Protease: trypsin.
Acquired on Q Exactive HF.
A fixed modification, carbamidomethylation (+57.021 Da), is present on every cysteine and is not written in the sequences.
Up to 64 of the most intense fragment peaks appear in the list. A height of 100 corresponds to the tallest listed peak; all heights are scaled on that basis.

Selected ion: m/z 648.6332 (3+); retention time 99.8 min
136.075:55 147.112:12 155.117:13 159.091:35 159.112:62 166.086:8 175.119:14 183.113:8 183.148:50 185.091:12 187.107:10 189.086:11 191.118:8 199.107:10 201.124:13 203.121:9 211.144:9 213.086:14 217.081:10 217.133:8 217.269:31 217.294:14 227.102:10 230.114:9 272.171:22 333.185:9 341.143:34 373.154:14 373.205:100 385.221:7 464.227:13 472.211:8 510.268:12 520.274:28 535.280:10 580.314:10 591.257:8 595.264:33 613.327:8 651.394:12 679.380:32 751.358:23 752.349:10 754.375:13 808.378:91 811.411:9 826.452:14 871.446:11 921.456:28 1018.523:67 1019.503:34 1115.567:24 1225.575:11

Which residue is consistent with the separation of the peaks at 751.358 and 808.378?
Peak-to-peak difference 57.020; matches glycine (G), residue mass 57.021.

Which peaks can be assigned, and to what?
ion	m/z
y1 +R	175.119
y3 +GT	333.185
y4 +M	464.227
y5 +M	595.264
y7 +GV	751.358
y8 +G	808.378
y9 +L	921.456
y10 +P	1018.523
b2 +SV	187.107
a2	159.112

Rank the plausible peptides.
SVDTSMGFTPLGGVMMGTR
Reliability: 90%
Close rivals: -

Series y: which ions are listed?
y1, y3, y4, y5, y7, y8, y9 and y10.